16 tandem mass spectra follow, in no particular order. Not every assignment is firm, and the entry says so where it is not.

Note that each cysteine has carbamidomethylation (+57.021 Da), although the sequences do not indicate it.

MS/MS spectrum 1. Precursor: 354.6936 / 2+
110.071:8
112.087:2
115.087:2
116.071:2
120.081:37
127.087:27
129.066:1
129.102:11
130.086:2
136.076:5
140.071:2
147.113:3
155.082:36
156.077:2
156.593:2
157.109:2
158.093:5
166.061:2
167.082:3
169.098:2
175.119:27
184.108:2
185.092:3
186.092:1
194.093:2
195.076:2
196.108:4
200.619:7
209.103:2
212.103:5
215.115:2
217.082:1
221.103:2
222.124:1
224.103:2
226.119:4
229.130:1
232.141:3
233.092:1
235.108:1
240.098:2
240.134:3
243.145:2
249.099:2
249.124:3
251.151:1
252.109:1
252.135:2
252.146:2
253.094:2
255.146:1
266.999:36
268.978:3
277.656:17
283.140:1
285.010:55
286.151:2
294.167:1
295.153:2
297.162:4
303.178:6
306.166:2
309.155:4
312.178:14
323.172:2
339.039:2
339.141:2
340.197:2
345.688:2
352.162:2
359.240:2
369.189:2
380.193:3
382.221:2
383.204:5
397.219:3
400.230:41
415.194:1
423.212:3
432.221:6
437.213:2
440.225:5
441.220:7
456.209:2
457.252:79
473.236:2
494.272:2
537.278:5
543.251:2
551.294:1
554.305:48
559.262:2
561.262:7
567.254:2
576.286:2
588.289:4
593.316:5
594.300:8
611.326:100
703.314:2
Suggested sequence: PGPGPAGR
Certainty: very high
Marked peaks: Imm-R-NH3 112.087, a(2) 127.087, int(AG) 129.066, b(2) 155.082, y(1)-H2O 157.109, y(1)-NH3 158.093, int(PA) 169.098, y(1) 175.119, y(4)++ 200.619, int(GPG) 212.103, y(2)-NH3 215.115, int(GPA) 226.119, y(5)++ 229.130, y(2) 232.141, b(3) 252.135, y(6)++ 277.656, int(GPAG) 283.140, y(3)-NH3 286.151, y(3) 303.178, y(7)++ 306.166, b(4) 309.155, int(PGPA) 323.172, precursor-H2O++ 345.688, int(PGPAG) 380.193, y(4)-H2O 382.221, y(4)-NH3 383.204, y(4) 400.230, y(5)-NH3 440.225, y(5) 457.252, y(6)-NH3 537.278, y(6) 554.305, y(7)-NH3 594.300, y(7) 611.326

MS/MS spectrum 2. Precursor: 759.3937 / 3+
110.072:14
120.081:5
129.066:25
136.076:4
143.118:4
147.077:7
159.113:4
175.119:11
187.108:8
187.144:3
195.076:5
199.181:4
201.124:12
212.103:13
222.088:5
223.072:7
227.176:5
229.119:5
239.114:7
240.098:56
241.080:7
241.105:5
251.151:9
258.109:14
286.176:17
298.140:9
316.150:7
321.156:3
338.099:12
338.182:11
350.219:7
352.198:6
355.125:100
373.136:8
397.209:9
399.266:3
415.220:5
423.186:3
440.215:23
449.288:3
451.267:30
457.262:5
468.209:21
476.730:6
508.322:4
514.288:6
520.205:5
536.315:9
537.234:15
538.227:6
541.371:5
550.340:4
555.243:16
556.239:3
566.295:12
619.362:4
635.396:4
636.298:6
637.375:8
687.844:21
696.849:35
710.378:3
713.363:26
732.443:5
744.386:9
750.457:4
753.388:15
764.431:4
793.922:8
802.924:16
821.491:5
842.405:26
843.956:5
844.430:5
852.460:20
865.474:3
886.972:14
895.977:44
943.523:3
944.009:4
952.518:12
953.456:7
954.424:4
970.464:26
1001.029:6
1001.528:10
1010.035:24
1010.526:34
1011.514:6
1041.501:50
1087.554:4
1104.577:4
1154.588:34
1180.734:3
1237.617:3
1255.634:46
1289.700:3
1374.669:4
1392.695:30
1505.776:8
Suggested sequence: EQDLSVVIHTLAQEFDIYR
Certainty: very high
Marked peaks: Imm-H 110.072, Imm-F 120.081, Imm-Y 136.076, int(SV-CO) 159.113, y(1) 175.119, int(SV) 187.108, int(LS) 201.124, int(DL) 229.119, int(HT) 239.114, b(2)-H2O 240.098, b(2)-NH3 241.080, int(IH) 251.151, b(2) 258.109, int(SVV) 286.176, int(DLS-H2O) 298.140, int(DLS) 316.150, y(2)-NH3 321.156, y(2) 338.182, int(VIH) 350.219, int(IHT) 352.198, b(3)-H2O 355.125, b(3) 373.136, int(DLSV) 415.220, int(VVIH) 449.288, y(3) 451.267, b(4)-H2O 468.209, y(7)-H2O++ 476.730, int(QEFD) 520.205, b(5)-H2O 555.243, y(4) 566.295, y(11)-H2O++ 687.844, y(11)++ 696.849, y(5) 713.363, y(12)-H2O++ 744.386, y(12)++ 753.388, y(13)-H2O++ 793.922, y(13)++ 802.924, y(6) 842.405, y(14)++ 852.460, y(15)-H2O++ 886.972, y(15)++ 895.977, y(16)-NH3++ 944.009, y(16)++ 952.518, y(7) 970.464, y(17)-H2O++ 1001.029, y(17)-NH3++ 1001.528, y(17)++ 1010.035, y(8) 1041.501, b(10)-H2O 1104.577, y(9) 1154.588, y(10)-H2O 1237.617, y(10) 1255.634, y(11) 1392.695, y(12) 1505.776

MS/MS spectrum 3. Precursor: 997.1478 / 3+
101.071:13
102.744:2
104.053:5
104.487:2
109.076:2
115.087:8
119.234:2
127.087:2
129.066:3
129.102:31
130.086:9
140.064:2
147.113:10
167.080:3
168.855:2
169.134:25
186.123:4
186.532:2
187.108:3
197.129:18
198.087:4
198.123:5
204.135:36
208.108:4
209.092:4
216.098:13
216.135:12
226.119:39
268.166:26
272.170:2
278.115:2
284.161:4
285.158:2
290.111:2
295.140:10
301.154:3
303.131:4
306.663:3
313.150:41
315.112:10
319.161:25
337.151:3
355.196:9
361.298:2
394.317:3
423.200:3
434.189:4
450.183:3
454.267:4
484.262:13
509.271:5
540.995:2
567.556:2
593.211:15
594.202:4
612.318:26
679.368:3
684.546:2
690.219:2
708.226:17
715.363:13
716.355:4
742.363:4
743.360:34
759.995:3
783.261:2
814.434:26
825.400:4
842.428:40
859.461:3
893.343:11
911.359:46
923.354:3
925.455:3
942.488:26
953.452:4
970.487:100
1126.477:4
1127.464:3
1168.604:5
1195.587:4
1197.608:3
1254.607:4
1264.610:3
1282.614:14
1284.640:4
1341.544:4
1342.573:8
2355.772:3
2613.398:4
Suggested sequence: RQAQQMVQPQSPVAVSQSKPGCYDN[Deamidated]GK
Certainty: very high
Marked peaks: Imm-Q 101.071, Imm-M 104.053, y(1)-H2O 129.102, y(1)-NH3 130.086, y(1) 147.113, int(PV-CO) 169.134, y(2)-H2O 186.123, y(2)-NH3 187.108, int(PV) 197.129, int(QS-H2O) 198.087, int(QP-CO) 198.123, y(2) 204.135, int(QS) 216.098, int(SK) 216.135, int(QP) 226.119, int(PVA) 268.166, int(SPV) 284.161, int(PQS-H2O) 295.140, int(SQS) 303.131, b(5)++ 306.663, int(PQS) 313.150, int(PGC) 315.112, y(3) 319.161, int(SPVA) 355.196, y(4) 434.189, int(PVAVS) 454.267, b(4) 484.262, int(PQSPV) 509.271, b(5) 612.318, int(PGCYDN[Deamidated]) 708.226, a(6) 715.363, b(6) 743.360, a(7) 814.434, b(7)-NH3 825.400, b(7) 842.428, y(8)-H2O 893.343, y(8) 911.359, a(8) 942.488, b(8)-NH3 953.452, b(8) 970.487, y(10) 1126.477, b(10) 1195.587, b(11)-H2O 1264.610, b(11) 1282.614

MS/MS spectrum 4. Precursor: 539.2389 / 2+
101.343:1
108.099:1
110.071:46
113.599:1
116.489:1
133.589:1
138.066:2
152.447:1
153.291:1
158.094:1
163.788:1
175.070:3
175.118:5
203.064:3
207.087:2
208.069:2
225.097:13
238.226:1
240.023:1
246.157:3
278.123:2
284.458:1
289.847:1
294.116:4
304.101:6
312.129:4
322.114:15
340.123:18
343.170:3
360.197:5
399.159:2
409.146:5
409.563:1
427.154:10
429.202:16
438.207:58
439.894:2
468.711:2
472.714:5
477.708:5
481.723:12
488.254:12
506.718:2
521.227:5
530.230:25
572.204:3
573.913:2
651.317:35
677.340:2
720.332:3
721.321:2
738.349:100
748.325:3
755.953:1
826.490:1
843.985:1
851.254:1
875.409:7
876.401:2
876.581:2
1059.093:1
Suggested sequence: DSHSYQNAR
Certainty: very high
Marked peaks: Imm-H 110.071, a(2) 175.070, y(1) 175.118, b(2) 203.064, int(SH-H2O) 207.087, int(SH) 225.097, y(2) 246.157, a(3) 312.129, b(3)-H2O 322.114, b(3) 340.123, y(3)-NH3 343.170, y(3) 360.197, a(4) 399.159, b(4)-H2O 409.146, b(4) 427.154, y(7)-H2O++ 429.202, y(7)++ 438.207, y(8)-H2O++ 472.714, y(8)++ 481.723, y(4) 488.254, precursor-H2O++ 530.230, b(5)-H2O 572.204, y(5) 651.317, y(6)-H2O 720.332, y(6)-NH3 721.321, y(6) 738.349, y(7) 875.409

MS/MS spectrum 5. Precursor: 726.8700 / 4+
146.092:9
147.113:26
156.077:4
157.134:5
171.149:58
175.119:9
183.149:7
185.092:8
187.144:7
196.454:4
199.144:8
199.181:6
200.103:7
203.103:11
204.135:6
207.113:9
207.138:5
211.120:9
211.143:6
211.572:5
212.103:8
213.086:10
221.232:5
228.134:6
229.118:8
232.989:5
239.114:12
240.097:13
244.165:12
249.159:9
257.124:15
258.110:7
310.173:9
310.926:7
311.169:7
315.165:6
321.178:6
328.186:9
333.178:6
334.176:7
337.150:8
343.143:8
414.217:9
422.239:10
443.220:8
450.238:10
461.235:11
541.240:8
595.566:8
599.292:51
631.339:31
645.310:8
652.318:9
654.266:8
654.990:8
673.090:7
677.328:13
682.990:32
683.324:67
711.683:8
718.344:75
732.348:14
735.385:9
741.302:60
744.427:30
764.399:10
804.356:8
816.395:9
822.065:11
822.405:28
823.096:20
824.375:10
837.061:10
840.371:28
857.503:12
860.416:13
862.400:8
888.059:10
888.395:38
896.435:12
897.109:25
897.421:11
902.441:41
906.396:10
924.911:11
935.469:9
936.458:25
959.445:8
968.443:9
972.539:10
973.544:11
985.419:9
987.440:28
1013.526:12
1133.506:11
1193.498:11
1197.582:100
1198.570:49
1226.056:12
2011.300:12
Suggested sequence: VVEINHEDLGHDHVSHLDILAVQEGK with an M+1 precursor
Certainty: moderate
Competing matches: VVEIN[Deamidated]HEDLGHDHVSHLDILAVQEGK, very low
The 1 Da shift has two readings: isotope or deamidation.
Marked peaks, taking the likeliest candidate: y(1) 147.113, a(2) 171.149, b(2) 199.144, y(2) 204.135, b(3)-H2O 310.173, y(3)-H2O 315.165, b(3) 328.186, y(3) 333.178, y(4)-H2O 443.220, y(4) 461.235, y(6) 631.339, b(18)+++ 682.990, b(18)+++ iso1 683.324, y(7) 744.427, y(8) 857.503, y(24)+++ 902.441, y(25)+++ 935.469, b(8) 936.458, y(9) 972.539, y(9) iso1 973.544

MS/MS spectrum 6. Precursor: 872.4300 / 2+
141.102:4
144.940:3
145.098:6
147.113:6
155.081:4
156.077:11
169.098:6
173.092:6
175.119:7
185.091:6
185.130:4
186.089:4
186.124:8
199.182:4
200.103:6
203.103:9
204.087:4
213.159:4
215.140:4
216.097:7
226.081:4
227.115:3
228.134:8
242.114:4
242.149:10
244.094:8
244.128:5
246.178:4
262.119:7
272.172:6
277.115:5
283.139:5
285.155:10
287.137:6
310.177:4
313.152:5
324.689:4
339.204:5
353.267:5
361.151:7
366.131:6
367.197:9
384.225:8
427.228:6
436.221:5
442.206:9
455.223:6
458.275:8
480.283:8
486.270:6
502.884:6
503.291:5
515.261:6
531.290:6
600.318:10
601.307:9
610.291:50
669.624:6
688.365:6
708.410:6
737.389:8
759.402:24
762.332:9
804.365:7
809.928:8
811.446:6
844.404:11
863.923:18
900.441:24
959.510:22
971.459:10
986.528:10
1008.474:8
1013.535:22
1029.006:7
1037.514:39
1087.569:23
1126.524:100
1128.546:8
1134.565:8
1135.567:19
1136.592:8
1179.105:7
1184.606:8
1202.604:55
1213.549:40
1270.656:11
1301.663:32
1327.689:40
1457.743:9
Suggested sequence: TAN[Deamidated]EGGSLLYEQLGYK
Certainty: low
Competing matches: TANEGGSLLYEQLGYK with an M+1 precursor, low
The 1 Da shift has two readings: isotope or deamidation.
Marked peaks, taking the likeliest candidate: a(2) 145.098, y(1) 147.113, b(2)-H2O 155.081, b(2) 173.092, y(2) 310.177, y(3) 367.197, y(4) 480.283, y(6) 737.389, b(9) 844.404, precursor-NH3++ 863.923, y(7) 900.441, y(8) 1013.535, y(11) 1270.656, y(12) 1327.689

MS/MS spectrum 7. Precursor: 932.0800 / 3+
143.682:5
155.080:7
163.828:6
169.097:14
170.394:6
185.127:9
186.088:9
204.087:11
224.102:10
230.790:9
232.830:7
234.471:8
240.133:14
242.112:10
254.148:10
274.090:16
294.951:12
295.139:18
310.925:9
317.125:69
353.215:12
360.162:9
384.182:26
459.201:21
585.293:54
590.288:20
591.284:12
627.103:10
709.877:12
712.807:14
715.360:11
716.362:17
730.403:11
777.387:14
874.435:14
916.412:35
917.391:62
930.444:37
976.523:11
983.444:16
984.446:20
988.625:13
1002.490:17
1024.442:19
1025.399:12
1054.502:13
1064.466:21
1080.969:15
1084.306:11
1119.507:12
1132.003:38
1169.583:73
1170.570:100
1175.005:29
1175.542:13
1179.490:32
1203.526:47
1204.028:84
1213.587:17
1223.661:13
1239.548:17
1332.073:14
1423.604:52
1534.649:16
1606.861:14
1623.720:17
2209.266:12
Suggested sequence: MGQAGSTISNSHAQPFDFPDDNQNSK with an M+1 precursor
Certainty: high
Marked peaks: b(3) 317.125, y(8)++ 459.201, y(5) 590.288, y(8) 917.391, y(18)++ 1024.442, y(9) 1064.466, y(19)++ 1080.969, y(21)++ 1175.005, y(10) 1179.490, y(22)++ 1203.526, y(22)++ iso1 1204.028, y(12) 1423.604, y(13)-NH3 1534.649

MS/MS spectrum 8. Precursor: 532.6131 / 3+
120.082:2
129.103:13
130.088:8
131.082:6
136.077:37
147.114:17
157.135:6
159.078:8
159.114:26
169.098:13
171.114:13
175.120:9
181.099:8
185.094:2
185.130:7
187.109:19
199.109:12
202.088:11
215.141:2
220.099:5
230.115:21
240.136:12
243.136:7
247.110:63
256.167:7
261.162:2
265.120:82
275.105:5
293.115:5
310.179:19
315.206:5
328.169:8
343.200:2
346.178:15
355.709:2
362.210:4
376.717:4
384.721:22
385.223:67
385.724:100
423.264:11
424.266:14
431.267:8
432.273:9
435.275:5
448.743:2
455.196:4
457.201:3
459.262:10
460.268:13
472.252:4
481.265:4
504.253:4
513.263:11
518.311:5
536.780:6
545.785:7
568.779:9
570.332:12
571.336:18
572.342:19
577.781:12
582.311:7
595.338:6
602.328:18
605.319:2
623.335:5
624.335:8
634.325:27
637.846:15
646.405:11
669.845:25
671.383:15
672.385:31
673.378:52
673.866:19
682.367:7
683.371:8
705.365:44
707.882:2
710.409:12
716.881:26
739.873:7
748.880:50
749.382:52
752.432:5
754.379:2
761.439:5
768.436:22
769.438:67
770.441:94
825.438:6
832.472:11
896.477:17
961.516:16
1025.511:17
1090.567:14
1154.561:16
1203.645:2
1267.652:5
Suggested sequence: VSAALEEADKM[Oxidation]FLR
Certainty: very high
Marked peaks: Imm-F 120.082, a(2) 159.114, b(2)-H2O 169.098, y(1) 175.120, b(2) 187.109, int(SAA) 230.115, b(3)-H2O 240.136, int(AAL) 256.167, int(SAAL) 343.200, y(5)++ 355.709, y(3) 435.275, y(7)++ 448.743, y(8)-CH4SO++ 481.265, y(8)-H2O++ 504.253, y(8)++ 513.263, y(4)-CH4SO 518.311, y(9)-CH4SO++ 545.785, y(9)-H2O++ 568.779, y(9)++ 577.781, y(4) 582.311, y(10)-CH4SO++ 602.328, y(10)++ 634.325, y(11)-CH4SO++ 637.846, y(5)-CH4SO 646.405, y(11)++ 669.845, y(12)++ 705.365, y(5) 710.409, y(13)-CH4SO++ 716.881, y(13)-H2O++ 739.873, y(13)++ 748.880, y(13)++ iso1 749.382, y(6)-CH4SO 761.439, y(6) 825.438, y(7)-CH4SO 832.472, y(7) 896.477, y(8)-CH4SO 961.516, y(8) 1025.511, y(9)-CH4SO 1090.567, y(9) 1154.561, y(10)-CH4SO 1203.645, y(10) 1267.652

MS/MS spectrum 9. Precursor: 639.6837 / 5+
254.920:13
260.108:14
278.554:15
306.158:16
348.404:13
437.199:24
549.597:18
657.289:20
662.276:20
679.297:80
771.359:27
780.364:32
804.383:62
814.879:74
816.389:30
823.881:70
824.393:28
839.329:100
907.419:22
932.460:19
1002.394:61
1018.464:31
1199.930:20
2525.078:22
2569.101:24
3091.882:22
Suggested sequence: AKKFQRQHMDSDSSPSSSSTYCNQMMR
Certainty: high
Marked peaks: int(QM) 260.108, y(2) 306.158, y(3) 437.199, b(14)+++ 549.597, y(5)-NH3 662.276, y(5) 679.297, b(13)-H2O++ 771.359, b(13)++ 780.364, b(14)-H2O++ 814.879, b(14)++ 823.881, y(6) 839.329, b(16)-NH3++ 907.419, y(7) 1002.394

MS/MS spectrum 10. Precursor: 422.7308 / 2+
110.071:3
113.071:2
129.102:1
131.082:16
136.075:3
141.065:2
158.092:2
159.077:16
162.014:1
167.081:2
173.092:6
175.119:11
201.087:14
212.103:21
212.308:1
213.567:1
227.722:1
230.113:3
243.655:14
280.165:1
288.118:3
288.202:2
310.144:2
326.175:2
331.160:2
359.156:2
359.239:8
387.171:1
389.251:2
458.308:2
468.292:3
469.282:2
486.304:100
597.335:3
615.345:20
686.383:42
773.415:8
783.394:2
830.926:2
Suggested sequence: ASAEPTLR
Certainty: very high
Marked peaks: a(2) 131.082, b(2)-H2O 141.065, y(1)-NH3 158.092, b(2) 159.077, int(AE-CO) 173.092, y(1) 175.119, int(AE) 201.087, b(3)-H2O 212.103, b(3) 230.113, y(4)++ 243.655, int(SAE) 288.118, y(2) 288.202, a(4) 331.160, b(4) 359.156, y(3) 389.251, y(4)-H2O 468.292, y(4)-NH3 469.282, y(4) 486.304, y(5)-H2O 597.335, y(5) 615.345, y(6) 686.383, y(7) 773.415

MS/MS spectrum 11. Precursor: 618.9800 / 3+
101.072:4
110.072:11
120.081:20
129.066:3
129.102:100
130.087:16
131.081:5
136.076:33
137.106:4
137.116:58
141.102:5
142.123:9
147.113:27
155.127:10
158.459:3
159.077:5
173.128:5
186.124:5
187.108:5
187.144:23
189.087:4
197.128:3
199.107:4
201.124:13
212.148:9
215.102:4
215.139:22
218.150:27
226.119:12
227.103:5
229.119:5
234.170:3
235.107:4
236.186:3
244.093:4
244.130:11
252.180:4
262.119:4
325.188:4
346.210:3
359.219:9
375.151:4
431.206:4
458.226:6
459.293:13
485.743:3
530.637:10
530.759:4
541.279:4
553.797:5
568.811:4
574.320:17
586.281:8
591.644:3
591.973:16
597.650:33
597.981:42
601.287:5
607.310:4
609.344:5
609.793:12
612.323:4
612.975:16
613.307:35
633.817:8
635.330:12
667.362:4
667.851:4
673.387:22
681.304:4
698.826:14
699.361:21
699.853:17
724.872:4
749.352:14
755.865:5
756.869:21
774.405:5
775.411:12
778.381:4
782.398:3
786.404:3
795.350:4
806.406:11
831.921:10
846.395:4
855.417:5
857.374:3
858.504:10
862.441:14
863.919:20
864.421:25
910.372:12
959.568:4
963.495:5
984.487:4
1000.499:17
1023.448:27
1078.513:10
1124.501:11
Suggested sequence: KDVDSAYM[Oxidation]NKVELQAK
Certainty: very high
Marked peaks: Imm-Q 101.072, y(1)-H2O 129.102, y(1)-NH3 130.087, Imm-Y 136.076, y(1) 147.113, y(2)-NH3 201.124, y(2) 218.150, b(2)-H2O 226.119, b(2)-NH3 227.103, b(2) 244.130, b(3)-H2O 325.188, y(3) 346.210, b(4) 458.226, y(4) 459.293, precursor-CH4SO+++ 597.650, precursor-CH4SO+++ iso1 597.981, precursor-H2O+++ 612.975, precursor-NH3+++ 613.307, y(12)-CH4SO++ 667.362, b(12)++ 698.826, y(12)++ 699.361, y(13)-CH4SO++ 724.872, y(13)++ 756.869, y(14)-CH4SO++ 774.405, y(14)++ 806.406, y(15)-CH4SO++ 831.921, b(15)-NH3++ 846.395, y(15)-NH3++ 855.417, y(15)++ 863.919, y(15)++ iso1 864.421

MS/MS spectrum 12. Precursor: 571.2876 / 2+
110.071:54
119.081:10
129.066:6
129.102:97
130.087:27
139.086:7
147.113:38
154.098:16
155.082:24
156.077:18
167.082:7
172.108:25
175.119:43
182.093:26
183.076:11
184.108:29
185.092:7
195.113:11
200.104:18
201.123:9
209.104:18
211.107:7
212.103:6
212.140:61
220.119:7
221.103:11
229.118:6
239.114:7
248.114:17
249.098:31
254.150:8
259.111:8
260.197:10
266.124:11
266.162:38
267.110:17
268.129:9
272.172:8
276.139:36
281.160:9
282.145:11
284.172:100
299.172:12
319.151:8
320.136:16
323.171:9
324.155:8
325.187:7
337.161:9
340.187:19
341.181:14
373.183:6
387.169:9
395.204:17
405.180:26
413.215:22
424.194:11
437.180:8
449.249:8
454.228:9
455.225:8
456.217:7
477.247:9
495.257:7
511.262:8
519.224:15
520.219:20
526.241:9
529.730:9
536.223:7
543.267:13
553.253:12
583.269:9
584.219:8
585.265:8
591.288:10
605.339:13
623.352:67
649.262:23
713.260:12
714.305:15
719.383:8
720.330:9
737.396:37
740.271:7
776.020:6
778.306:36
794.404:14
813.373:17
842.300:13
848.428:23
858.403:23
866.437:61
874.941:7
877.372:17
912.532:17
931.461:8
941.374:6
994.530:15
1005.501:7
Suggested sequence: M[Oxidation]KENPLEHK
Certainty: very high
Marked peaks: Imm-H 110.071, y(1)-H2O 129.102, y(1)-NH3 130.087, y(1) 147.113, b(2)-CH4SO 212.140, b(2)-NH3 259.111, y(2)-H2O 266.162, b(2) 276.139, y(2) 284.172, int(NPL) 325.187, int(PLE) 340.187, b(3)-CH4SO 341.181, b(3)-H2O 387.169, y(3)-H2O 395.204, b(3) 405.180, y(3) 413.215, int(ENPL) 454.228, b(4)-CH4SO 455.225, int(PLEH) 477.247, b(4) 519.224, y(5)-H2O 605.339, y(5) 623.352, y(6)-H2O 719.383, y(6) 737.396, b(7)-CH4SO 794.404, y(7)-H2O 848.428, b(7) 858.403, y(7) 866.437, b(8)-CH4SO 931.461, y(8) 994.530

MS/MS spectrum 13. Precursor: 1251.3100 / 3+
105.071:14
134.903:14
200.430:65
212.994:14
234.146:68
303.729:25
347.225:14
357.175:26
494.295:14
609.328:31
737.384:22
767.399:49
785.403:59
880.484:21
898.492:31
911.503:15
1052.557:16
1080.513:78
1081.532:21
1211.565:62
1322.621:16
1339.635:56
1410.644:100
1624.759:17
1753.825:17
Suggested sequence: LDQIESVITATSANTQLVLETLAQMDDLQDFLSK with an M+1 precursor
Certainty: high
Marked peaks: y(2) 234.146, y(3) 347.225, b(3) 357.175, y(4) 494.295, y(5) 609.328, y(6) 737.384, b(7)-H2O 767.399, b(7) 785.403, b(8)-H2O 880.484, b(8) 898.492, b(10)-H2O 1052.557, y(9) 1080.513, y(10) 1211.565, y(11) 1339.635, y(12) 1410.644, y(14) 1624.759, y(15) 1753.825

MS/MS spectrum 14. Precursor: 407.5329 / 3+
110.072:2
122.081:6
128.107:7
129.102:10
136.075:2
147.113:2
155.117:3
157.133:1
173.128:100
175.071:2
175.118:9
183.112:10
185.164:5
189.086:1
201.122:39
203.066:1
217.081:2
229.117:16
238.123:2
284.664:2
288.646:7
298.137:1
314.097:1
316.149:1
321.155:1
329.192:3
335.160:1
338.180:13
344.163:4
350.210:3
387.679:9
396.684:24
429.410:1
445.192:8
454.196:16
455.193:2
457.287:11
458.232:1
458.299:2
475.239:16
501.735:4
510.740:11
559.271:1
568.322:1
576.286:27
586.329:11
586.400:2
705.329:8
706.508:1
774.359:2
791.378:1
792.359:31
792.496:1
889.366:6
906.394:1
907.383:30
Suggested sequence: TVIDSQ[Deamidated]THYR
Certainty: very high
Marked peaks: Imm-H 110.072, Imm-Y 136.075, a(2) 173.128, int(DS-CO) 175.071, y(1) 175.118, b(2)-H2O 183.112, int(SQ[Deamidated]-CO) 189.086, b(2) 201.122, int(DS) 203.066, int(SQ[Deamidated]) 217.081, int(ID) 229.117, y(3)++ 238.123, y(4)++ 288.646, int(IDS-H2O) 298.137, int(IDS) 316.149, y(2)-NH3 321.155, y(2) 338.180, y(5)-H2O++ 344.163, y(6)-H2O++ 387.679, y(6)++ 396.684, y(7)-H2O++ 445.192, y(7)++ 454.196, y(3) 475.239, y(8)-H2O++ 501.735, y(8)++ 510.740, y(4) 576.286, y(5) 705.329, y(6) 792.359, y(7) 907.383

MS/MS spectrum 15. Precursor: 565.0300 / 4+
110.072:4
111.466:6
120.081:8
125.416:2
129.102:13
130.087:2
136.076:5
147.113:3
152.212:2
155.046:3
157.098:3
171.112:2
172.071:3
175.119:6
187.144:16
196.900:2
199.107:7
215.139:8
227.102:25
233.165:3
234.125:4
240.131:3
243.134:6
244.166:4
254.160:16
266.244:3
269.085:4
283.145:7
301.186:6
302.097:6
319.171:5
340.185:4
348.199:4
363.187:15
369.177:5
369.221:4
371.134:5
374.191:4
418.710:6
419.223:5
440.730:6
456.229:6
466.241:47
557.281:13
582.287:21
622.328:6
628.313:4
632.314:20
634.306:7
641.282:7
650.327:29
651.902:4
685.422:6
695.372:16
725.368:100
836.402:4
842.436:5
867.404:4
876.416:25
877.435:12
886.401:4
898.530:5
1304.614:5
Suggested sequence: PRPDPSPEIEGDLQPATHGSR with an M+1 precursor
Certainty: high
Marked peaks: Imm-H 110.072, y(1) 175.119, int(PE-CO) 199.107, int(EI-CO) 215.139, int(PE) 227.102, int(EI) 243.134, b(2) 254.160, int(EGD) 302.097, y(3) 319.171, int(PEI) 340.185, y(7)++ 363.187, b(7)++ 374.191, y(8)-NH3++ 418.710, y(4) 456.229, b(4) 466.241, y(5) 557.281, a(6) 622.328, y(6) 628.313, b(6)-H2O 632.314, y(12)++ 634.306, b(6) 650.327, y(7) 725.368, y(8)-NH3 836.402, b(8) 876.416

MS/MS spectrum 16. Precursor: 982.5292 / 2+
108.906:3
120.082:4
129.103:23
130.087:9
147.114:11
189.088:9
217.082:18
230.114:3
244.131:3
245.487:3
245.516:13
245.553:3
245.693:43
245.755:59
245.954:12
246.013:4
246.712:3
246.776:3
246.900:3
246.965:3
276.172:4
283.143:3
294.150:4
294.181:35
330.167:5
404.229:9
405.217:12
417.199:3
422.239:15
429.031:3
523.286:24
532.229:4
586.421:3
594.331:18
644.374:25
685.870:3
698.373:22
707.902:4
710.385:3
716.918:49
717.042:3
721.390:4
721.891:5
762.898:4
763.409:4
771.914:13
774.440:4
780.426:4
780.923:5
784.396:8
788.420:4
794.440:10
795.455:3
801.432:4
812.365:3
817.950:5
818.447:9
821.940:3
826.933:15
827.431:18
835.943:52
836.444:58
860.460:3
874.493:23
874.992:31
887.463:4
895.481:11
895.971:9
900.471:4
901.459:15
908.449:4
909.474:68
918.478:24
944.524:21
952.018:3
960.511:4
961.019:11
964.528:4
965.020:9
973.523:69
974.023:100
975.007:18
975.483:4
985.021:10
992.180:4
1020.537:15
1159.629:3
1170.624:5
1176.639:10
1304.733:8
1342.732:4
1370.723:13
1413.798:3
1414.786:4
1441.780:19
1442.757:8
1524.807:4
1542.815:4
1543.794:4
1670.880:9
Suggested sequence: SELSDKKRPETVATQFK
Certainty: very high
Marked peaks: Imm-F 120.082, y(1)-H2O 129.103, y(1)-NH3 130.087, y(1) 147.114, a(2) 189.088, b(2) 217.082, int(TQ) 230.114, int(DK) 244.131, y(2)-H2O 276.172, y(2) 294.181, b(3) 330.167, y(3)-H2O 404.229, y(3)-NH3 405.217, b(4) 417.199, y(3) 422.239, y(4) 523.286, b(5) 532.229, y(5) 594.331, b(12)++ 685.870, y(12)-H2O++ 707.902, y(12)++ 716.918, b(13)++ 721.390, b(13)++ iso1 721.891, b(14)-H2O++ 762.898, b(14)-NH3++ 763.409, b(14)++ 771.914, y(13)++ 774.440, b(7) 788.420, y(7) 794.440, y(14)++ 817.950, y(14)++ iso1 818.447, b(15)-H2O++ 826.933, b(15)-NH3++ 827.431, b(15)++ 835.943, b(15)++ iso1 836.444, y(15)++ 874.493, y(15)++ iso1 874.992, b(16)-H2O++ 900.471, b(16)++ 909.474, b(8) 944.524, precursor-H2O++ 973.523, precursor-NH3++ 974.023, y(9) 1020.537, y(10)-NH3 1159.629, b(10) 1170.624, y(10) 1176.639, y(11) 1304.733, a(12) 1342.732, b(12) 1370.723, b(13) 1441.780, b(14)-H2O 1524.807, b(14) 1542.815, b(15) 1670.880

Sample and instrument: Organism of origin: Homo sapiens. The protease here was trypsin. Peptides were fragmented with HCD.